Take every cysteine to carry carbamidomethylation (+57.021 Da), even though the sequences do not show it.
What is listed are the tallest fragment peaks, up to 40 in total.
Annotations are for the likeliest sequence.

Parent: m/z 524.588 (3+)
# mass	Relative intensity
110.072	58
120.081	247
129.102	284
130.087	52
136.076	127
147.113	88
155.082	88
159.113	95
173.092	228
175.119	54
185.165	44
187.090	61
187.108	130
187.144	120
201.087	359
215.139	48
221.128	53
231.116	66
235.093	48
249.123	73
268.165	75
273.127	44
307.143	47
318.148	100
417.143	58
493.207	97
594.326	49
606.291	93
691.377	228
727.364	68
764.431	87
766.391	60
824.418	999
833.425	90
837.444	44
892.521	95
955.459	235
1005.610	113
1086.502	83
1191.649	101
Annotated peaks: 110.072 = immonium H; 159.113 = internal-VS-CO; 173.092 = a(2); 175.119 = y(1); 187.108 = internal-VS; 201.087 = b(2); 231.116 = internal-VM; 318.148 = internal-SVM; 727.364 = y(6); 824.418 = y(7); 955.459 = y(8); 1086.502 = y(9)
Proposed sequence: AEVSVMMPMNIHGR (fairly confident, 90%)
Modifications: none
Explained intensity: 49%
Bonds covered: 6 of 13
Measured neutral mass: 1570.742 Da

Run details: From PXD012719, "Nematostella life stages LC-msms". The sample is from Nematostella vectensis. The protease here was trypsin. MS used: Q Exactive. Fragments with a clear isotope pattern were recalculated as singly charged ions.